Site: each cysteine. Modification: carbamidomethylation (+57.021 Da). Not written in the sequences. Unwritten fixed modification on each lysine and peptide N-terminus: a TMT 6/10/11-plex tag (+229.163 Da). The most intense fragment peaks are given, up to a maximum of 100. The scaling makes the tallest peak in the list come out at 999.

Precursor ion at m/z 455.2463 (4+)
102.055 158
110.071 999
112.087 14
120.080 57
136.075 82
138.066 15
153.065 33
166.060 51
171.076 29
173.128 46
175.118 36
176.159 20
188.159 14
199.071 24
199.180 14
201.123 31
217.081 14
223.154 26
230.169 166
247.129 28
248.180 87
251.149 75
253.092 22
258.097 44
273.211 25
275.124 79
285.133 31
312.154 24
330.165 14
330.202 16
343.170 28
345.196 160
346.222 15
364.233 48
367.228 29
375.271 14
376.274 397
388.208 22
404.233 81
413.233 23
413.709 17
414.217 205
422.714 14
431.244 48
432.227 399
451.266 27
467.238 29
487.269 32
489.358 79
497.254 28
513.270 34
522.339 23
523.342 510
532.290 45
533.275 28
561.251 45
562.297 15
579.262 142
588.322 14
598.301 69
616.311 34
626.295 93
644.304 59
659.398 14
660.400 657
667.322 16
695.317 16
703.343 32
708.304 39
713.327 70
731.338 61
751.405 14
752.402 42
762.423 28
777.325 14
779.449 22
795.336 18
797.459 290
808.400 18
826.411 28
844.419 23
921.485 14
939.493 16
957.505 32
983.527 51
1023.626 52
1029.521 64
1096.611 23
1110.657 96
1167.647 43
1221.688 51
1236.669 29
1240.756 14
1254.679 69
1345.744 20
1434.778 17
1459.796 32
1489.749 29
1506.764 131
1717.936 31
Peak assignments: 376.274 [y1] | 523.342 [y2] | 660.400 [y3] | 797.459 [y4] | 1023.626 [y6] | 1110.657 [y7] | 345.196 [b1] | 432.227 [b2] | 579.262 [b3] | 708.304 [b4] | 795.336 [b5] | 779.449 [y4-H2O] | 1221.688 [y8-H2O] | 414.217 [b2-H2O] | 561.251 [b3-H2O] | 644.304 [b4-CH4SO] | 731.338 [b5-CH4SO] | 777.325 [b5-H2O] | 844.419 [b6-CH4SO] | 957.505 [b7-CH4SO] | 404.233 [a2] | 173.128 [int. SL-CO] | 199.071 [int. ES-H2O] | 201.123 [int. SL] | 217.081 [int. ES] | 223.154 [int. IH-CO] | 247.129 [int. HH-CO] | 251.149 [int. IH] | 275.124 [int. HH] | 285.133 [int. HF] | 312.154 [int. ESL-H2O] | 330.165 [int. ESL] | 364.233 [int. LIH] | 388.208 [int. IHH] | 451.266 [int. SLIH] | 102.055 [imm. E] | 110.071 [imm. H] | 120.080 [imm. F] | 230.169 [tag ion]
Likeliest peptide: DSM[Oxidation]ESLIHHFK, probability 99%
Modifications: oxidation on M3 | Formula: C75[13C]8H130N18[15N]2O23S | Bonds covered: 9 of 10 | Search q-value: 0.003 | Source protein: Complex I-49kD (NEMVEDRAFT_v1g110807, A7SAD2) | Residues: 322-332 | Species: Nematostella vectensis | Observed mass: 1816.956 Da

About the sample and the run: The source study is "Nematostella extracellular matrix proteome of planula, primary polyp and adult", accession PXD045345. Species: Nematostella vectensis. Experimental condition: material: decellularized mesoglea (extracellular matrix). The peptides result from digestion with trypsin. Spectra from Q Exactive.